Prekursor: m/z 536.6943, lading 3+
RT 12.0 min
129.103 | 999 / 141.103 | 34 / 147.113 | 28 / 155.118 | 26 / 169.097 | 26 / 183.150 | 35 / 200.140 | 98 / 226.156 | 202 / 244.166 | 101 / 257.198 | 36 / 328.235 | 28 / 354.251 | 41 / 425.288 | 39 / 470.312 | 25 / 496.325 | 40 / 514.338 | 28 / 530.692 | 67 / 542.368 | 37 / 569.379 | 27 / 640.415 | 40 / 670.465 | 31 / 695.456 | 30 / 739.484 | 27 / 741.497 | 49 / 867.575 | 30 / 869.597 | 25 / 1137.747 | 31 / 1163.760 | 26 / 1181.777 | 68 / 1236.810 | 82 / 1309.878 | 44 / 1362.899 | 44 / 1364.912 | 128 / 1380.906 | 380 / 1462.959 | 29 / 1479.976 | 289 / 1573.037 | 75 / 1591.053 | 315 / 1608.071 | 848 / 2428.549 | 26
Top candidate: KVAKSPKKAKVAKPK
Chance of being right: 99%
Mods: none
Calculated mass: 1607.0610 Da
Mass error: +0.0 ppm
Explained intensity: 83%
Source protein: Histone H1.2 (H1-2, P16403)
Position in protein: 169-183
Protein's organism: Homo sapiens
Precursor neutral mass: 1607.061 Da
Fragment annotation:
129.103 | 999 <y1-H2O> / 141.103 | 34 <b3-H2O++> / 147.113 | 28 <y1> / 155.118 | 26 <?> / 169.097 | 26 <?> / 183.150 | 35 <?> / 200.140 | 98 <?> / 226.156 | 202 <y2-H2O> / 244.166 | 101 <y2> / 257.198 | 36 <?> / 328.235 | 28 <internal KKA> / 354.251 | 41 <y3-H2O> / 425.288 | 39 <b8-H2O++> / 470.312 | 25 <?> / 496.325 | 40 <b5-H2O> / 514.338 | 28 <b5> / 530.692 | 67 <precursor-H2O+++> / 542.368 | 37 <y5> / 569.379 | 27 <?> / 640.415 | 40 <?> / 670.465 | 31 <y6> / 695.456 | 30 <?> / 739.484 | 27 <b7> / 741.497 | 49 <y7> / 867.575 | 30 <b8> / 869.597 | 25 <y8> / 1137.747 | 31 <?> / 1163.760 | 26 <y11-H2O> / 1181.777 | 68 <y11> / 1236.810 | 82 <b12> / 1309.878 | 44 <y12> / 1362.899 | 44 <y13-H2O> / 1364.912 | 128 <b13> / 1380.906 | 380 <y13> / 1462.959 | 29 <y14-NH3> / 1479.976 | 289 <y14> / 1573.037 | 75 <?> / 1591.053 | 315 <?> / 1608.071 | 848 <precursor> / 2428.549 | 26 <?>

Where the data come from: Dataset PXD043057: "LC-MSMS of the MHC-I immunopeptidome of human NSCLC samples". Species of origin: Homo sapiens. Experimental condition: material: lung tumor tissue; clinical group: non-small cell lung carcinoma; extract: MHC class I immunoprecipitation (W6/32), eluted peptides. These are peptides measured without any protease digest. MS/MS acquired on orbitrap.